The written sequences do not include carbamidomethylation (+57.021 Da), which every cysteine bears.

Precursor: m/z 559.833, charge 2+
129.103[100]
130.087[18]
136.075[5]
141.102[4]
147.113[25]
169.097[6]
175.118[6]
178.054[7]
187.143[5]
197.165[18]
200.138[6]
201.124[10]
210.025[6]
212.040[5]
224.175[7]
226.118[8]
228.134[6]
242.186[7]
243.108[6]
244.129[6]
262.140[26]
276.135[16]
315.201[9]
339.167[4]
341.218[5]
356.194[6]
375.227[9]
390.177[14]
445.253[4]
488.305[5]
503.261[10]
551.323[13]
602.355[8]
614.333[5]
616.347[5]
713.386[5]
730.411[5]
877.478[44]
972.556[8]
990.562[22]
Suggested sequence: KIFQNLLDK
How sure: very strong, 99%
Other candidates: n/a
Cleavages seen: 8 of 8 | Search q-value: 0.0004 | From protein: Uncharacterized protein DDB_G0290685 (DDB_G0290685, Q54G14) | Protein's organism: Dictyostelium discoideum | Precursor neutral mass: 1117.651 Da | Order not shown by the fragments: none
Fragment annotation: 129.10 = y1-H2O, 130.09 = y1-NH3, 147.11 = y1, 200.14 = internal NL-CO, 224.18 = b2-H2O, 228.13 = internal NL, 242.19 = b2, 243.11 = internal QN, 244.13 = y2-H2O, 262.14 = y2, 276.14 = internal FQ, 341.22 = internal NLL, 356.19 = internal QNL, 375.23 = y3, 390.18 = internal FQN, 488.31 = y4, 503.26 = internal IFQN, 551.32 = prec-NH3²⁺, 602.36 = y5, 614.33 = b5-NH3, 713.39 = y6-NH3, 730.41 = y6, 877.48 = y7, 972.56 = b8, 990.56 = y8

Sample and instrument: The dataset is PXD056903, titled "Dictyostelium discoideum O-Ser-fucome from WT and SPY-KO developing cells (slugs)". The sample originates from Dictyostelium discoideum. O-fucosylated proteins of Dictyostelium discoideum slugs were captured by immunoprecipitation with anti-O-Ser-fucose antibodies. Wild-type AX3 was compared with a spy knockout lacking the O-fucosyltransferase, using three biological replicates with three technical replicates each. The sample: strain: AX3; genotype: wild type; treatment: immunoprecipitation with anti-O-Ser-fucose antibody; extract: anti-FOS immunoprecipitate. Protease: trypsin. Measured on Q Exactive Plus (HCD).